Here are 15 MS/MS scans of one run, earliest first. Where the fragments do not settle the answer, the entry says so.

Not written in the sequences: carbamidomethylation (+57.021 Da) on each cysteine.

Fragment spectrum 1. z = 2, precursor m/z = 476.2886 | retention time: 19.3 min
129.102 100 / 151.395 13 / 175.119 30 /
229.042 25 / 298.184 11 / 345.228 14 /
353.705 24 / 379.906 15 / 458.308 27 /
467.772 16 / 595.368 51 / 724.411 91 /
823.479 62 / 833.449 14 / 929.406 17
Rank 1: KVEHLAVR
Confidence: near certain
Interpreted peaks: 175.119 y1 +R, 345.228 y3 +AV, 458.308 y4 +L, 595.368 y5 +H, 298.184 y5++, 724.411 y6 +E, 823.479 y7 +V, 353.705 y6-H2O++, 467.772 prec-NH3++

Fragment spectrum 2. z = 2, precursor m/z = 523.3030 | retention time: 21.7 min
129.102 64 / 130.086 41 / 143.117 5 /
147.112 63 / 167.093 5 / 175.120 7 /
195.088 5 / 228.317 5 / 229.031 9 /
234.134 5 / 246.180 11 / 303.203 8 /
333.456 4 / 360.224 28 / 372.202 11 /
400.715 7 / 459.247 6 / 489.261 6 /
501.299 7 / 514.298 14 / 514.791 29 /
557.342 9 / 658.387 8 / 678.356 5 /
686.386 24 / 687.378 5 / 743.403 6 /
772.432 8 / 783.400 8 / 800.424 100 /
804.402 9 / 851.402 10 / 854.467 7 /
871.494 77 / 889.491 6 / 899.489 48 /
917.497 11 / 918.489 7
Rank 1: RVTVTEGGVK
Confidence: near certain
Interpreted peaks: 147.112 y1 +K, 246.180 y2 +V, 303.203 y3 +G, 360.224 y4 +G, 489.261 y5 +E, 889.491 y9, 557.342 b5, 686.386 b6 +E, 743.403 b7 +G, 372.202 b7++, 800.424 b8 +G, 400.715 b8++, 899.489 b9 +V, 129.102 y1-H2O, 130.086 y1-NH3, 772.432 y8-H2O, 871.494 y9-H2O, 783.400 b8-NH3, 658.387 a6, 514.298 prec-H2O++, 514.791 prec-NH3++

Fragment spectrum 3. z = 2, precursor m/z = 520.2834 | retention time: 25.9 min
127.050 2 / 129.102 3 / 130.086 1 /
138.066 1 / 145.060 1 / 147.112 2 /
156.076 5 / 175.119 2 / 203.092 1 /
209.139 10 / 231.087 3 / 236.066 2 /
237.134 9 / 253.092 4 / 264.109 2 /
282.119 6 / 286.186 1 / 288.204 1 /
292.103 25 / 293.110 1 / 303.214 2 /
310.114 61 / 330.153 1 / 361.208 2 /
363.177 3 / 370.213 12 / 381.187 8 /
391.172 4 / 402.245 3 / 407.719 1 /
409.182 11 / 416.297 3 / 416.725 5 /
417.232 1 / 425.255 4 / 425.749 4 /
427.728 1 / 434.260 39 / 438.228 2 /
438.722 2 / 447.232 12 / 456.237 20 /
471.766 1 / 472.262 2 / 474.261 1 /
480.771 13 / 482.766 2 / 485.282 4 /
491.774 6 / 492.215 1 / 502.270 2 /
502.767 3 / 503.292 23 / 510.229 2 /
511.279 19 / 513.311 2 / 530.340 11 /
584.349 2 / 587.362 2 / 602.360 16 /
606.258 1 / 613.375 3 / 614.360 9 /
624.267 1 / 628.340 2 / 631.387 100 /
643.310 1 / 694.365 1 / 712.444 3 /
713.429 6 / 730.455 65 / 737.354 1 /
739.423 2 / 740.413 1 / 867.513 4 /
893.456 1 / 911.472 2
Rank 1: KM(+15.99)SFEILR
Confidence: toss-up
Interpreted peaks: 175.119 y1 +R, 288.204 y2 +L, 530.340 y4 +EI, 911.472 y7 +M(+15.99)SF, 456.237 y7++, 363.177 b3 +KM(+15.99)S, 510.229 b4 +F, 513.311 y4-NH3, 893.456 y7-H2O, 447.232 y7-H2O++, 511.279 prec-H2O++

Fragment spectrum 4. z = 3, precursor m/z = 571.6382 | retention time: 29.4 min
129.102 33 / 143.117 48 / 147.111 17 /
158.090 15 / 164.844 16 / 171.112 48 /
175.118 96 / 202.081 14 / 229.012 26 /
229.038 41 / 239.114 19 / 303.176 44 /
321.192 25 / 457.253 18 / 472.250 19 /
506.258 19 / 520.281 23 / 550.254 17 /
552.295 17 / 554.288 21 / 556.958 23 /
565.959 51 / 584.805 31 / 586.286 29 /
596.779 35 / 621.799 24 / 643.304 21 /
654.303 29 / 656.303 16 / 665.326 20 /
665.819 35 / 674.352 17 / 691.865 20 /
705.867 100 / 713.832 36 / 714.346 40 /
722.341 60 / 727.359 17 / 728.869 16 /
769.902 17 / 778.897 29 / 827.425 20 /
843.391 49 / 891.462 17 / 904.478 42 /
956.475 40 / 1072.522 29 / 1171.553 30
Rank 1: RLSQRPTAEELEQR
Confidence: very likely
Interpreted peaks: 175.118 y1 +R, 303.176 y2 +Q, 674.352 y5 +ELE, 1072.522 y9, 778.897 y13++, 321.192 b5++, 520.281 b9++, 584.805 b10++ +E, 705.867 b12++ +LE, 769.902 b13++ +Q, 158.090 y1-NH3, 565.959 prec-NH3+++
Probably co-isolated: VAVNSASQLEAHNSGTK [z=3] - 147.111 y1, 171.112 b2, 506.258 y5, 714.346 y7, 843.391 y8, 956.475 y9

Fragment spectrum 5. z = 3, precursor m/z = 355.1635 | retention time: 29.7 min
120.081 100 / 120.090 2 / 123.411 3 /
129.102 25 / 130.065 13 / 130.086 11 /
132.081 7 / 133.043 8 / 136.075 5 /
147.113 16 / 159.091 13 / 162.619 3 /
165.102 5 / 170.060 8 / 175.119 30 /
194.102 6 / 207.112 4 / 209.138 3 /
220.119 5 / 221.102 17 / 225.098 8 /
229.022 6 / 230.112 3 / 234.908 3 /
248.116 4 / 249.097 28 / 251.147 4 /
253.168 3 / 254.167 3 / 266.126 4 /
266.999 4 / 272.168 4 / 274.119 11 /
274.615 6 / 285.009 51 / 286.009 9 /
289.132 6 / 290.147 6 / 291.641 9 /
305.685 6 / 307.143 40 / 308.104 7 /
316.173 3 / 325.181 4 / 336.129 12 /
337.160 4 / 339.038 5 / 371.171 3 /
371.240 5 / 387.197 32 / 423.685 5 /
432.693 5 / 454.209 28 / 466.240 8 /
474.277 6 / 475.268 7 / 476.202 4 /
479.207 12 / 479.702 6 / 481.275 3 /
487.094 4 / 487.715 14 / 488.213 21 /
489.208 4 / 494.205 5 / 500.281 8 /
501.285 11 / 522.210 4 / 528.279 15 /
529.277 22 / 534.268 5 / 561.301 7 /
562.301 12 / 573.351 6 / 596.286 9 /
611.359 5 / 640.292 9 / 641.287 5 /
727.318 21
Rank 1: AQHSWFCK
Confidence: near certain
Interpreted peaks: 147.113 y1 +K, 307.143 y2 +C, 454.209 y3 +F, 640.292 y4 +W, 727.318 y5 +S, 432.693 y6++ +H, 337.160 b3 +AQH, 129.102 y1-H2O, 130.086 y1-NH3, 289.132 y2-H2O, 423.685 y6-H2O++, 487.715 y7-H2O++, 488.213 y7-NH3++, 120.081 immonium F, 133.043 immonium C(cam), 159.091 immonium W

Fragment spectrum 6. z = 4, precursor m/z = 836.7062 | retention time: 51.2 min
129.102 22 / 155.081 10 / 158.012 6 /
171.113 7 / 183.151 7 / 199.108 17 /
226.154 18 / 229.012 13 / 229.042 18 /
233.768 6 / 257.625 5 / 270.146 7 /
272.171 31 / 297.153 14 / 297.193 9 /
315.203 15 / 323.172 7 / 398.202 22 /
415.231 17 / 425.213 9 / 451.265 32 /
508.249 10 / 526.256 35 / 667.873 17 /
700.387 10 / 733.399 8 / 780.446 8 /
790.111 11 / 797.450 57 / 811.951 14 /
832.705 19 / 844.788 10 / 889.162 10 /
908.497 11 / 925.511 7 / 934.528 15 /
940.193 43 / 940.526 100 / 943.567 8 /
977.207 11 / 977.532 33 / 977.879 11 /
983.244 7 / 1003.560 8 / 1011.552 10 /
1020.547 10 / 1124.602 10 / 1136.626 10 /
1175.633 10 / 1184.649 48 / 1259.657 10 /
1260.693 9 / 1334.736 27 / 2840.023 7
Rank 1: TPAQQPGPAKPPTQQVGTPKPLAQQPGLQSPAK
Confidence: very likely
Interpreted peaks: 315.203 y3 +PAK, 700.387 y7, 797.450 y8 +P, 925.511 y9 +Q, 1124.602 y11 +AQ, 1334.736 y13 +PL, 667.873 y13++, 780.446 y15++ +PK, 1184.649 y23++, 790.111 y23+++, 940.193 y28+++, 199.108 b2 +TP, 270.146 b3 +A, 398.202 b4 +Q, 526.256 b5 +Q, 129.102 y1-H2O, 297.193 y3-H2O, 1175.633 y23-H2O++, 508.249 b5-H2O, 171.113 a2, 155.081 PG internal, 226.154 KP internal, 297.153 PAQ internal, 323.172 PGPA internal, 425.213 PAQQ internal, 451.265 PGPAK internal, 940.526 y28+++ M+1

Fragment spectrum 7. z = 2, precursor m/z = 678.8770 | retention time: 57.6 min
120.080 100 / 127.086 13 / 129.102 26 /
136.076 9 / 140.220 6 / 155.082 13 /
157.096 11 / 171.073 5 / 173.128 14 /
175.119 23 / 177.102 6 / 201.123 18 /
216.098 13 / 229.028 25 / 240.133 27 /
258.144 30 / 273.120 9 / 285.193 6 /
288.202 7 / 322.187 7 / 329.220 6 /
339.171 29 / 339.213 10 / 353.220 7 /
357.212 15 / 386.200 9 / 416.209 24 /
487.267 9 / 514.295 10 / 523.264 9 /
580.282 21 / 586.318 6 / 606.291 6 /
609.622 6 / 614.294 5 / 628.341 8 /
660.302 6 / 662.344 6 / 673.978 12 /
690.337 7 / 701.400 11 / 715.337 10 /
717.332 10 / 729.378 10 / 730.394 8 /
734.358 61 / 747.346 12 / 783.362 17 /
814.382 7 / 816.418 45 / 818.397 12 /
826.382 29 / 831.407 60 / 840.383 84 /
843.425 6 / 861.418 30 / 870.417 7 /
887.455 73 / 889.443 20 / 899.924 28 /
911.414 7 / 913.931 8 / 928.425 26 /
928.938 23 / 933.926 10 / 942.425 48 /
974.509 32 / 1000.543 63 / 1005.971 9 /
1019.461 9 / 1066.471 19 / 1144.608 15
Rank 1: GVTVIASTNPELR
Confidence: near certain
Interpreted peaks: 175.119 y1 +R, 288.202 y2 +L, 514.295 y4 +PE, 628.341 y5 +N, 729.378 y6 +T, 816.418 y7 +S, 887.455 y8 +A, 1000.543 y9 +I, 157.096 b2 +GV, 258.144 b3 +T, 357.212 b4 +V, 240.133 b3-H2O, 129.102 a2, 329.220 a4

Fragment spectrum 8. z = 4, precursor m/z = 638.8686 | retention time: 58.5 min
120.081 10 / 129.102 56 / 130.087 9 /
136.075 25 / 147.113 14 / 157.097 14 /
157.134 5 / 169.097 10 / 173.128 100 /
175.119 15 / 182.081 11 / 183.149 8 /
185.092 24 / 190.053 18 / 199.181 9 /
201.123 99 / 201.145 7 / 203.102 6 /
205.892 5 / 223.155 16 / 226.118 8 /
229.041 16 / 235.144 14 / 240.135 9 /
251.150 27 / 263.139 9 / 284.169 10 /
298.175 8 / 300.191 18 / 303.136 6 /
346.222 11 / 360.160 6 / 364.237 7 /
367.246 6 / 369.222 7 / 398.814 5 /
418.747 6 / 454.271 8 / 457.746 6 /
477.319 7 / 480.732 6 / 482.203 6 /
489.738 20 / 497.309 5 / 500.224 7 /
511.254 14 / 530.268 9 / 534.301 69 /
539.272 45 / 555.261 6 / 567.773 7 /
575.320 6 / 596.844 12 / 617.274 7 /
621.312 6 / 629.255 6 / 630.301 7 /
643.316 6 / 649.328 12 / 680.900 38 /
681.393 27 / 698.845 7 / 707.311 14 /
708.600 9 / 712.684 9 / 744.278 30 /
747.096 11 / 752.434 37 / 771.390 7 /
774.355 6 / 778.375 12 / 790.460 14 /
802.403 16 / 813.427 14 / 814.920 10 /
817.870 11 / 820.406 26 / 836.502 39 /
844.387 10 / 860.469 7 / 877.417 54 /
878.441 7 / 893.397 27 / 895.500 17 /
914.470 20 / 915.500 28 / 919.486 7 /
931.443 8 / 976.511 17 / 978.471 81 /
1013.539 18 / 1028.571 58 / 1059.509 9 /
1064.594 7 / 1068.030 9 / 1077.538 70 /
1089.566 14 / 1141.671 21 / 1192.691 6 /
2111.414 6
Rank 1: SPIPIRVETAQPAVEKPEIKPPR
Confidence: very likely
Interpreted peaks: 175.119 y1 +R, 369.222 y3 +PP, 836.502 y7, 418.747 y7++, 680.900 y12++, 454.271 y12+++, 895.500 y16++, 752.434 y20+++, 185.092 b2 +SP, 298.175 b3 +I, 1064.594 b10, 1192.691 b11 +Q, 596.844 b11++, 1028.571 b19++, 157.097 a2
Probably co-isolated: TVVTGIEM(+15.99)FHK [z=2] - 147.113 y1, 201.123 b2, 300.191 b3, 820.406 y6, 978.471 y8, 1077.538 y9

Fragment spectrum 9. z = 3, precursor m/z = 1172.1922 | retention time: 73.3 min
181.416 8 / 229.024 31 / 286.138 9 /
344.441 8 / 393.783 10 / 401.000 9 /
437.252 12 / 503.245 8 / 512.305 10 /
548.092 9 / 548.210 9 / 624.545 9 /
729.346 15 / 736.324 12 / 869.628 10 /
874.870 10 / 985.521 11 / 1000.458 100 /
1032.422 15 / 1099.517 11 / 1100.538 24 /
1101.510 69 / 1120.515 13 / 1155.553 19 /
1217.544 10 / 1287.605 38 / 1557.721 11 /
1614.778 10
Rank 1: GVELIKDTEDPDDEGEGEEGLSVTPSSPEGDSPK
Confidence: very likely
Interpreted peaks: 503.245 y5, 729.346 y7 +PE, 1000.458 y10 +PSS, 1101.510 y11 +T, 1287.605 y13 +SV, 286.138 b3 +GVE, 512.305 b5 +LI, 985.521 b9, 1100.538 b10 +D

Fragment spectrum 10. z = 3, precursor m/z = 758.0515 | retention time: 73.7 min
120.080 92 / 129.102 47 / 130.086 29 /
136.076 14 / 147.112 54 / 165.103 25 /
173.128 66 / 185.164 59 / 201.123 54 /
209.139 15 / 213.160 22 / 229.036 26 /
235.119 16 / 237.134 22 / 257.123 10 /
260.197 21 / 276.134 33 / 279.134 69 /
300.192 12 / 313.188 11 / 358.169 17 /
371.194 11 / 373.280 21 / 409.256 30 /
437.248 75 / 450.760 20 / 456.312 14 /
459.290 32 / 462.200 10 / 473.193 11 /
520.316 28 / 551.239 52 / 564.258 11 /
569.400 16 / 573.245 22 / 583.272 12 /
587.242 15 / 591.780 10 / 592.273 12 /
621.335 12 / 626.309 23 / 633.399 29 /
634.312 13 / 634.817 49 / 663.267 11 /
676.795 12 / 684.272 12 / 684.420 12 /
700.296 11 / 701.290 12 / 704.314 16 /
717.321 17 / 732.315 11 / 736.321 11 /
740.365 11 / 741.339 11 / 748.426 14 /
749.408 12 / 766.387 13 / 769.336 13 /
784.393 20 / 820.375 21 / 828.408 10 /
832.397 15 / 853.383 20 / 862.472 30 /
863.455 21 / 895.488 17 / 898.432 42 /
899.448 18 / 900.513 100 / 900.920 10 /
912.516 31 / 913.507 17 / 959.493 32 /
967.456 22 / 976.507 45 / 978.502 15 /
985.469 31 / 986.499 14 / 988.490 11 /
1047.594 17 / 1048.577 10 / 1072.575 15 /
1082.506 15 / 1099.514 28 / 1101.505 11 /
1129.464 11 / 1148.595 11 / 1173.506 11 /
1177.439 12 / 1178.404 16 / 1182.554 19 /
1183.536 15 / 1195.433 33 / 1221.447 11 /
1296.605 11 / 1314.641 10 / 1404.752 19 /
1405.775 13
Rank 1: FQYCVAVGAQTFPSVSAPSKK
Confidence: very likely
Interpreted peaks: 147.112 y1 +K, 459.290 y4 +PSK, 900.513 y9, 450.760 y9++, 1047.594 y10 +F, 1404.752 y14, 276.134 b2 +FQ, 769.336 b6, 129.102 y1-H2O, 130.086 y1-NH3, 741.339 a6, 120.080 immonium F, 136.076 immonium Y

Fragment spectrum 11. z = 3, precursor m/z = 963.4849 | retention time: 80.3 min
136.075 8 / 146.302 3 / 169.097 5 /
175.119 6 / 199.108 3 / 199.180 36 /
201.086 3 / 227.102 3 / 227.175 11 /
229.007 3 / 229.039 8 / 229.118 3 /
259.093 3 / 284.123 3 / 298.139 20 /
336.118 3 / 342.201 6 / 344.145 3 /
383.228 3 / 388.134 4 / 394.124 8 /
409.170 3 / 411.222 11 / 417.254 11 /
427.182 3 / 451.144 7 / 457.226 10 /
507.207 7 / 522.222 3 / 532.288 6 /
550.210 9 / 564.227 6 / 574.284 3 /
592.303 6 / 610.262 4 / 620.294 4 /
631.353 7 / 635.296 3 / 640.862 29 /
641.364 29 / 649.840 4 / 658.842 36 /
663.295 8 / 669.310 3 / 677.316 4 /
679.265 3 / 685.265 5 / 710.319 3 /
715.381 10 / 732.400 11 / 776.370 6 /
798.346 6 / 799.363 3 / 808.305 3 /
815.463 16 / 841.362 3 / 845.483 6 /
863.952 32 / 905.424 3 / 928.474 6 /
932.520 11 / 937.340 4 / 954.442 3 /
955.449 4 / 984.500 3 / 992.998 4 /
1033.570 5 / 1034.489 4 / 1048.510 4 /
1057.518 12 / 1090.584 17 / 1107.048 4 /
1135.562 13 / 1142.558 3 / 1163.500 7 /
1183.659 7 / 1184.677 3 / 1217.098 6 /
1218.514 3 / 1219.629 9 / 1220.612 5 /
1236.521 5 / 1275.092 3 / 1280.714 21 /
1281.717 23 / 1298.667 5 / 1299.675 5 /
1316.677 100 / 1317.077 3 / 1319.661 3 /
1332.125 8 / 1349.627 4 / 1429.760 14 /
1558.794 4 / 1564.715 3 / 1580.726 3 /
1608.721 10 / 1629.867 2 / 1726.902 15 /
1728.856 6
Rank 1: DQGFRGDGGSTTGLSATPPASLPGSLTNVK
Confidence: toss-up
Interpreted peaks: 815.463 y8, 1183.659 y12, 1280.714 y13 +P, 640.862 y13++, 1236.521 b13, 1349.627 b14 +L, 1608.721 b17 +SAT, 1218.514 b13-H2O, 710.319 b15-NH3++, 1580.726 a17, 641.364 y13++ M+1, 1281.717 y13 M+1
Probably co-isolated: LIDDYGVEEEPAELPEGTSLTVDNKR [z=3] - 175.119 y1, 227.175 b2, 342.201 b3, 417.254 y3, 457.226 b4, 620.294 b5, 631.353 y5, 677.316 b6, 732.400 y6, 845.483 y7, 905.424 b8, 932.520 y8, 1090.584 y10, 1163.500 b10, 1219.629 y11, 1316.677 y12, 1429.760 y13, 1558.794 y14, 1726.902 y16

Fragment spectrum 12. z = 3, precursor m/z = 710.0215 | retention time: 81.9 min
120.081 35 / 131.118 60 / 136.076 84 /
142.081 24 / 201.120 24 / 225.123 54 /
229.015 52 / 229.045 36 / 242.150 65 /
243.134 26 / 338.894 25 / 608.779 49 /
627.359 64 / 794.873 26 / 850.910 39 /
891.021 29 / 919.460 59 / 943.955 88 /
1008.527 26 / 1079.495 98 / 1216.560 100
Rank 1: LQSVLEEIHCYEPQLNR
Confidence: very likely
Interpreted peaks: 627.359 y5, 919.460 y7 +YE, 1079.495 y8 +C, 1216.560 y9 +H, 608.779 y9++, 850.910 y13++, 943.955 y15++ +SV, 242.150 b2 +LQ, 225.123 b2-NH3, 243.134 LE internal, 136.076 immonium Y

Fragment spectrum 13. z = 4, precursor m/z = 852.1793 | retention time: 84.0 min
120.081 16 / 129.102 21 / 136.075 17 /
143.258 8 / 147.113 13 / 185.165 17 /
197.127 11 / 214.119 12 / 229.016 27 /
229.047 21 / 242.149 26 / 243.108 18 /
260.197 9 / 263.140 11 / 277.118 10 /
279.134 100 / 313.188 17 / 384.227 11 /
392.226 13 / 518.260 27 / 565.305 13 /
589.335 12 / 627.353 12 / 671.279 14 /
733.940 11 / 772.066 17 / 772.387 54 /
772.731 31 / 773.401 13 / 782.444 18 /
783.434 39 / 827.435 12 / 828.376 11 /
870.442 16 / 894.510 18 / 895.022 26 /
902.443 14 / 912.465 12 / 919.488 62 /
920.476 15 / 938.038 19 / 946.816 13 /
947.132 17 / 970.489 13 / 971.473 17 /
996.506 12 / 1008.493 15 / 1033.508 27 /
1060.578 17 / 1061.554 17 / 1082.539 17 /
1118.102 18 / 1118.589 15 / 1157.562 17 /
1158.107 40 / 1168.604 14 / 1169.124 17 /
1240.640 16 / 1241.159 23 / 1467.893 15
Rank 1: AAVAAGGAGGGGEGSTDGGMSPSHPLGILTDRDLILK
Confidence: very likely
Interpreted peaks: 147.113 y1 +K, 260.197 y2 +L, 733.940 y13++, 894.510 y16++ +PSH, 938.038 y17++ +S, 1060.578 y20++ +GGM, 1118.102 y21++ +D, 1168.604 y22++ +T, 1240.640 y24++ +GS, 827.435 y24+++, 870.442 y25+++ +E, 242.149 b3 +AAV, 313.188 b4 +A, 384.227 b5 +A, 129.102 y1-H2O

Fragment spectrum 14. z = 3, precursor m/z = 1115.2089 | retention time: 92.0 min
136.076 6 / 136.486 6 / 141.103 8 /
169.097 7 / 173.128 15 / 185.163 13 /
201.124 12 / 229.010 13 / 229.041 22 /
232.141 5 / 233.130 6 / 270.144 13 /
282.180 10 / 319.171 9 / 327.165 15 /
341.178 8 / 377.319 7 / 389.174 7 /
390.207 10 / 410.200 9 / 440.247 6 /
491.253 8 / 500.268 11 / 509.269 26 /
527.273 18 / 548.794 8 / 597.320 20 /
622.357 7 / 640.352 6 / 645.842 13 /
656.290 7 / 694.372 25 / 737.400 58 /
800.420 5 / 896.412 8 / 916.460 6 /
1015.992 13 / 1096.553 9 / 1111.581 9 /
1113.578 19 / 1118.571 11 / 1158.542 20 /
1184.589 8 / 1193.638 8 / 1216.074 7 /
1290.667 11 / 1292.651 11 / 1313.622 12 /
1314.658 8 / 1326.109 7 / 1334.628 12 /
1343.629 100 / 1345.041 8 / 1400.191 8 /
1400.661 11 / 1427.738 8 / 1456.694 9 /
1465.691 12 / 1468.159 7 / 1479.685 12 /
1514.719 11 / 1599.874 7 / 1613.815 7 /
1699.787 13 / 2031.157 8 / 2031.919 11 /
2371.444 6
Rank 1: SISVSALPASDSPTPSFSEGLSDTCIPLHASGR
Confidence: very likely
Interpreted peaks: 232.141 y2 +GR, 319.171 y3 +S, 390.207 y4 +A, 527.273 y5 +H, 640.352 y6 +L, 737.400 y7 +P, 1111.581 y10 +TCI, 1313.622 y12 +SD, 1699.787 y16, 1015.992 y19++ +PSF, 1158.542 y22++ +SPT, 1216.074 y23++ +D, 1343.629 y26++ +PAS, 1400.191 y27++ +L, 201.124 b2 +SI, 1334.628 y26-H2O++, 270.144 b3-H2O, 173.128 a2, 141.103 PA-CO internal, 169.097 PA internal, 282.180 ALP internal

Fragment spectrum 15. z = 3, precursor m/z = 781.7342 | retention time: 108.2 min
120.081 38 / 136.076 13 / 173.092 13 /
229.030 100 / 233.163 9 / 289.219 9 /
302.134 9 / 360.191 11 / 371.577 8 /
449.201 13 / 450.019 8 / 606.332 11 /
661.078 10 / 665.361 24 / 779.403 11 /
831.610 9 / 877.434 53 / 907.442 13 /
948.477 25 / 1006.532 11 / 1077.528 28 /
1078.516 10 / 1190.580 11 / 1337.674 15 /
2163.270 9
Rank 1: TAEFVPYVVFIEAPDFETLR
Confidence: very likely
Interpreted peaks: 665.361 y5, 877.434 y7 +PD, 948.477 y8 +A, 1077.528 y9 +E, 1337.674 y11 +FI, 173.092 b2 +TA, 302.134 b3 +E, 449.201 b4 +F, 1006.532 b9, 360.191 VPY internal, 606.332 PYVVF internal, 120.081 immonium F, 136.076 immonium Y

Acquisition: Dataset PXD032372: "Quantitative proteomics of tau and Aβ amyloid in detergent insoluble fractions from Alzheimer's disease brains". The sample was taken from Homo sapiens. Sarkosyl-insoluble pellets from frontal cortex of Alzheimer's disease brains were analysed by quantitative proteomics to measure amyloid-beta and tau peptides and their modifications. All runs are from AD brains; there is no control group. Sample conditions: material: frontal cortex; clinical group: Alzheimer's disease. Digested with trypsin. These are HCD spectra acquired on Orbitrap Eclipse.